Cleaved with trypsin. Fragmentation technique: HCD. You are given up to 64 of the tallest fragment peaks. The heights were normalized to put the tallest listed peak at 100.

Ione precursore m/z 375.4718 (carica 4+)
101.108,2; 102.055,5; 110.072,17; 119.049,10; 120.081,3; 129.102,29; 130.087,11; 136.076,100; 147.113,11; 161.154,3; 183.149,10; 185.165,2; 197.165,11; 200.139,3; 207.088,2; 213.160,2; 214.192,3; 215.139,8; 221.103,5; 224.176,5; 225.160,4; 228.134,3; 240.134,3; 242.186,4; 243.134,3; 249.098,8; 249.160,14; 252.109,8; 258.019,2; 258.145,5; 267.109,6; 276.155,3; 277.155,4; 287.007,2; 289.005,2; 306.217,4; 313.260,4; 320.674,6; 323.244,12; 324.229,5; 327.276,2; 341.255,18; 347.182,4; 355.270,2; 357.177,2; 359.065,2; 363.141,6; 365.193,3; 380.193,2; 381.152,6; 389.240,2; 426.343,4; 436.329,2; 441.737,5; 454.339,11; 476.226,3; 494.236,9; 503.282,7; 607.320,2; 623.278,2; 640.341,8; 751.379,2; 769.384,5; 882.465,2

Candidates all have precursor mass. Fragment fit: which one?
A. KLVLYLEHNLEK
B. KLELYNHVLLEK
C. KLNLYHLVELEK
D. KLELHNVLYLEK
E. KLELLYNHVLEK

A; KLVLYLEHNLEK. Looking at matched b and y ions, we get 12 for A, 4 for B, 4 for C, 4 for D and 4 for E.

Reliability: near certain, 99%
Peak labels: 101.108 is a1, 102.055 is immonium E, 110.072 is immonium H, 129.102 is y1-H2O, 130.087 is y1-NH3, 136.076 is immonium Y, 147.113 is y1, 185.165 is LV-CO internal, 200.139 is NL-CO internal, 213.160 is LV internal, 214.192 is a2, 215.139 is LE-CO internal, 224.176 is b2-H2O, 225.160 is b2-NH3, 228.134 is NL internal, 242.186 is b2, 243.134 is LE internal, 249.098 is EH-H2O internal, 249.160 is LY-CO internal, 252.109 is HN internal, 258.145 is y2-H2O, 267.109 is EH internal, 276.155 is y2, 277.155 is LY internal, 313.260 is a3, 320.674 is y5++, 323.244 is b3-H2O, 324.229 is b3-NH3, 341.255 is b3, 357.177 is NLE internal, 363.141 is EHN-H2O internal, 365.193 is HNL internal, 380.193 is LEH internal, 381.152 is EHN internal, 389.240 is y3, 426.343 is a4, 436.329 is b4-H2O, 441.737 is y7++, 454.339 is b4, 494.236 is LEHN internal, 503.282 is y4, 640.341 is y5, 751.379 is y6-H2O, 769.384 is y6, 882.465 is y7